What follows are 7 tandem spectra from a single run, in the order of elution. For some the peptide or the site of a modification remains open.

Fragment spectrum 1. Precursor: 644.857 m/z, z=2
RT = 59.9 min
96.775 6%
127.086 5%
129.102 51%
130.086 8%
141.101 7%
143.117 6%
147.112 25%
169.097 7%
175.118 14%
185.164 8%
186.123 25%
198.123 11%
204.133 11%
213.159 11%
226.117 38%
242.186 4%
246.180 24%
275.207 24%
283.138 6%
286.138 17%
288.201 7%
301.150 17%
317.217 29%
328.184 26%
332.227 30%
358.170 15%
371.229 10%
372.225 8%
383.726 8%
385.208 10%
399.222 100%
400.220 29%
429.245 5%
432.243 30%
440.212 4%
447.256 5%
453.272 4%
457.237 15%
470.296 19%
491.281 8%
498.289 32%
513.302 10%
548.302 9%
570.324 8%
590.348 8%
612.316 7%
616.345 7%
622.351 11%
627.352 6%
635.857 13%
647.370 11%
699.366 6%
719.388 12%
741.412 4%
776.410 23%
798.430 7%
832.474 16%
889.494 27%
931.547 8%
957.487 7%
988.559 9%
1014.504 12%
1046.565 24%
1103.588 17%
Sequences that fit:
- GKDVIEVTDK[Carbamidomethyl]K, 0.50
- GKDVIEVTD[Carbamidomethyl]KK, 0.10
- GKDVIE[Carbamidomethyl]VTDKK, 0.10
The peaks do not settle the modification site.
Observed mass: 1287.699 Da
Fragment ions (first sequence): 129.102 y1-H2O | 130.086 y1-NH3 | 147.112 y1 | 169.097 b2-NH3 | 186.123 b2 | 283.138 b3-H2O | 301.150 b3 | 328.184 internal DVI | 332.227 y2 | 372.225 a4 | 400.220 b4 | 429.245 y3-H2O | 447.256 y3 | 513.302 b5 | 548.302 y4 | 616.345 y10++ | 635.857 precursor-H2O++ | 647.370 y5 | 741.412 b7 | 776.410 y6 | 889.494 y7 | 957.487 b9 | 988.559 y8 | 1103.588 y9

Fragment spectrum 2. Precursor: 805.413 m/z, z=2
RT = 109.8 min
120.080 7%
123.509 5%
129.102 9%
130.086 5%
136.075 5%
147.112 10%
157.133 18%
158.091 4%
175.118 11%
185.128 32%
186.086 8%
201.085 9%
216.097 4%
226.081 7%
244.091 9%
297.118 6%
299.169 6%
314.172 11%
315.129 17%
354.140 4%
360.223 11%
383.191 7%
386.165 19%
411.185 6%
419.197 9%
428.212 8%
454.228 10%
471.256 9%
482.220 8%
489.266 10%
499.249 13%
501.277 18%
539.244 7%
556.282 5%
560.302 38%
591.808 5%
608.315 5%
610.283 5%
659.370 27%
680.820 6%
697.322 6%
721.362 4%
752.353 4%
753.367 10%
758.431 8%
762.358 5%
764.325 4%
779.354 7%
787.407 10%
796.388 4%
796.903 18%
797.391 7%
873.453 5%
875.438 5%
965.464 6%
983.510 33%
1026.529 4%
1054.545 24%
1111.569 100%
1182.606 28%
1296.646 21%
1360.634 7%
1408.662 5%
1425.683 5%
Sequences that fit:
- IAENAGAN[Ammonia-loss]GAVVAENVK, 0.70
Observed mass: 1608.811 Da
Fragment ions: 129.102 y1-H2O | 130.086 y1-NH3 | 147.112 y1 | 157.133 a2 | 158.091 internal NA-CO | 185.128 b2 | 186.086 internal NA | 201.085 internal AE | 216.097 internal EN-CO | 226.081 internal GAN[Ammonia-loss] | 244.091 internal EN | 297.118 internal AGAN[Ammonia-loss] | 314.172 b3 | 315.129 internal AEN | 360.223 y3 | 386.165 internal AENA | 411.185 b4-NH3 | 428.212 b4 | 471.256 y4-H2O | 482.220 b5-NH3 | 489.266 y4 | 499.249 b5 | 539.244 b6-NH3 | 560.302 y5 | 591.808 y13++ | 610.283 b7-NH3 | 659.370 y6 | 758.431 y7 | 764.325 b9-NH3 | 796.903 precursor-NH3++ | 983.510 y10 | 1054.545 y11 | 1111.569 y12 | 1182.606 y13 | 1296.646 y14 | 1408.662 y15-NH3 | 1425.683 y15

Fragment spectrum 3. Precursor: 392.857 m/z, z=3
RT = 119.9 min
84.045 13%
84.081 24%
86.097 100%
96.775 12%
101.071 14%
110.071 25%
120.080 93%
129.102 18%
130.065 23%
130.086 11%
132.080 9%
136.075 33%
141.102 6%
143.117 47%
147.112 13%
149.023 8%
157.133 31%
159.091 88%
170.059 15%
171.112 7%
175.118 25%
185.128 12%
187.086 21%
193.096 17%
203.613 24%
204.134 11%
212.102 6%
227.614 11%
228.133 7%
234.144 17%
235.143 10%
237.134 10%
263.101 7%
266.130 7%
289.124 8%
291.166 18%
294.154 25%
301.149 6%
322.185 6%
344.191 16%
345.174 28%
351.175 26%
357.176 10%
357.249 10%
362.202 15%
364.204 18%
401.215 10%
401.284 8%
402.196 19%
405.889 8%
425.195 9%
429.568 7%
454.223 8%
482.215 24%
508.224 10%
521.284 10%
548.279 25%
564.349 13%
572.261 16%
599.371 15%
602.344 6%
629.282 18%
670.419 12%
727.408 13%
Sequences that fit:
- [Carbamidomethyl]-VHGMFWQSK, 0.50
- VH[Carbamidomethyl]GMFWQSK, 0.20
The peaks do not settle the modification site.
Observed mass: 1175.549 Da
Fragment ions (first sequence): 84.045 imm(Q-NH3) | 84.081 imm(K-NH3) | 101.071 imm(Q) | 110.071 imm(H) | 120.080 imm(F) | 129.102 a1 | 130.086 y1-NH3 | 147.112 y1 | 159.091 imm(W) | 234.144 y2 | 266.130 y4-NH3++ | 294.154 b2 | 344.191 y3-H2O | 345.174 y3-NH3 | 351.175 b3 | 362.202 y3 | 454.223 a4 | 482.215 b4 | 548.279 y4 | 629.282 b5

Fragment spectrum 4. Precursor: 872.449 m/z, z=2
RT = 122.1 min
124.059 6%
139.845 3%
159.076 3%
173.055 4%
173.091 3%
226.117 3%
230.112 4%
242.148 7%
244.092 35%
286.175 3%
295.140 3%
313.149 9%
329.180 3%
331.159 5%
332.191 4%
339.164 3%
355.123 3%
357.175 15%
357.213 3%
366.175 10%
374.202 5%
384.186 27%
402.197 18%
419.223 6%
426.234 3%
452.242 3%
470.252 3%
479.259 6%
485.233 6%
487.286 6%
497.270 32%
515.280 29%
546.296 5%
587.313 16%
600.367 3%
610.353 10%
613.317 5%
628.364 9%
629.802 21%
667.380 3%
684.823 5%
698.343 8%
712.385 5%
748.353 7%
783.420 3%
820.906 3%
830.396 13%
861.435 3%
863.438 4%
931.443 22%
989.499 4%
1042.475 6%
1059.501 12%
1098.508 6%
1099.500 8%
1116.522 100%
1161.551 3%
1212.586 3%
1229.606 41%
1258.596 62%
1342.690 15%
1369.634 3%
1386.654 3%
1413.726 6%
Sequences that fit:
- SAATALIGQTNT[Formyl]PASGGAK, 0.90
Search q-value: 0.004
Observed mass: 1742.883 Da
Fragment ions: 159.076 b2 | 173.091 internal AT | 230.112 b3 | 244.092 internal NT[Formyl] | 286.175 internal TAL | 313.149 b4-H2O | 331.159 b4 | 332.191 y4 | 357.213 internal ATAL | 374.202 a5 | 384.186 b5-H2O | 402.197 b5 | 419.223 y5 | 487.286 a6 | 497.270 b6-H2O | 515.280 b6 | 587.313 y7 | 600.367 a7 | 610.353 b7-H2O | 628.364 b7 | 667.380 b8-H2O | 698.343 y8-H2O | 830.396 y9 | 863.438 precursor-H2O++ | 931.443 y10 | 1042.475 y11-NH3 | 1059.501 y11 | 1098.508 y12-H2O | 1099.500 y12-NH3 | 1116.522 y12 | 1212.586 y13-NH3 | 1229.606 y13 | 1342.690 y14 | 1413.726 y15

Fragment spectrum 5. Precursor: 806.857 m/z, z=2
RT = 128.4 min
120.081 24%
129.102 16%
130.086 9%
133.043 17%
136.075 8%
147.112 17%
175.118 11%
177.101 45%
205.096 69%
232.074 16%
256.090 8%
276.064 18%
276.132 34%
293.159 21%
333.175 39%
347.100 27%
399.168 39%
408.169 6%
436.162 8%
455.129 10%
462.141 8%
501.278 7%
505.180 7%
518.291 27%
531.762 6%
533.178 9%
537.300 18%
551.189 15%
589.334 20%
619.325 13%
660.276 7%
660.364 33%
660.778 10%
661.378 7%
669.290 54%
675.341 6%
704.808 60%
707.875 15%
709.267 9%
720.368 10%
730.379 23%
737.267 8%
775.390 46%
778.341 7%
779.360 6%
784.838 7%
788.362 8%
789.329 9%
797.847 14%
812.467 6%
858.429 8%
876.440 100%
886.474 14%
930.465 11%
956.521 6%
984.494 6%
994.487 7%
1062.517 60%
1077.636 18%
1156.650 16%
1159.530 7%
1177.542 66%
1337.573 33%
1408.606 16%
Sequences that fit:
- GFAC[Carbamidomethyl]DWTDAAK[Carbamidomethyl]GEK, 0.75
Observed mass: 1611.699 Da
Fragment ions: 120.081 imm(F) | 129.102 y1-H2O | 130.086 y1-NH3 | 133.043 imm(C(cam)) | 147.112 y1 | 177.101 a2 | 205.096 b2 | 232.074 internal AC[Carbamidomethyl] | 276.064 internal C[Carbamidomethyl]D | 276.132 b3 | 333.175 y3 | 347.100 internal AC[Carbamidomethyl]D | 408.169 a4 | 436.162 b4 | 462.141 internal C[Carbamidomethyl]DW | 518.291 y4 | 531.762 y9++ | 533.178 b5-H2O | 551.189 b5 | 660.276 b12-H2O++ | 660.364 y6 | 660.778 b12-H2O++ iso1 | 704.808 y12++ | 737.267 b6 | 775.390 y7 | 778.341 y13++ | 797.847 precursor-H2O++ | 858.429 y8-H2O | 876.440 y8 | 1062.517 y9 | 1159.530 y10-H2O | 1177.542 y10 | 1408.606 y12

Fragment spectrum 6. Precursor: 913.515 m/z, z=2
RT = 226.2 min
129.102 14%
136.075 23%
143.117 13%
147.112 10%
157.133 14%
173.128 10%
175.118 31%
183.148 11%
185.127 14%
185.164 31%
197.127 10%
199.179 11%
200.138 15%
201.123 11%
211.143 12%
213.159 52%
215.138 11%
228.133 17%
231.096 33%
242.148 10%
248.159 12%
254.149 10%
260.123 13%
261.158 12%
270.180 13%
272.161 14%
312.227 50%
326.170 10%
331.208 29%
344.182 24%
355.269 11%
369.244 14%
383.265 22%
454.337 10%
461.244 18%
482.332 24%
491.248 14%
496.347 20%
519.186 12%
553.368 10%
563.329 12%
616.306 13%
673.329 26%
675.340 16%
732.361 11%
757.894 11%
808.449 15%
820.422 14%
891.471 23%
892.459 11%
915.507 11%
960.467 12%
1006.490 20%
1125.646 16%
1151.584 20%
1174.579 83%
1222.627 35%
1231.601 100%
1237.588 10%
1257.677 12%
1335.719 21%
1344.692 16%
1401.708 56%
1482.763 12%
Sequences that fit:
- LVVLGLGPAN[Deamidated]AFNLDGVR, 0.95
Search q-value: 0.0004
Observed mass: 1825.015 Da
Fragment ions: 175.118 y1 | 185.164 a2 | 200.138 internal NL-CO | 213.159 b2 | 228.133 internal NL | 270.180 internal VLG | 312.227 b3 | 331.208 y3 | 383.265 internal VLGL | 454.337 a5 | 482.332 b5 | 616.306 y12++ | 757.894 y15++ | 820.422 y7 | 891.471 y8 | 1006.490 y9 | 1174.579 y11 | 1231.601 y12 | 1344.692 y13 | 1401.708 y14

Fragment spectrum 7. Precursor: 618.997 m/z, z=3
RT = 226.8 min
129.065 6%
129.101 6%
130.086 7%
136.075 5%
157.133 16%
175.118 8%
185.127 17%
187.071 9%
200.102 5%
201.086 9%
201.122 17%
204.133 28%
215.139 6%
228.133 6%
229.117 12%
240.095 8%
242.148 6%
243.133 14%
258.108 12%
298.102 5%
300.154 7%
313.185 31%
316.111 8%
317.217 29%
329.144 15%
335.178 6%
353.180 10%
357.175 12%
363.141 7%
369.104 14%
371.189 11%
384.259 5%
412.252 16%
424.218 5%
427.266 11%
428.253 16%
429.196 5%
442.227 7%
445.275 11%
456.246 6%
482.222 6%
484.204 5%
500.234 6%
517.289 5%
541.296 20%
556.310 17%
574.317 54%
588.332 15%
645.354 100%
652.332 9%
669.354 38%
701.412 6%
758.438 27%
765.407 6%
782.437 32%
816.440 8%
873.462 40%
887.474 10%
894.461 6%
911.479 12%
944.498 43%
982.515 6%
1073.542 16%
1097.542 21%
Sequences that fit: unknown
Observed mass: 1853.969 Da

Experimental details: The sample: organism: Synechococcus; treatment: cyanophage infection. Cleaved with trypsin. How were the spectra acquired? On Q Exactive, using HCD.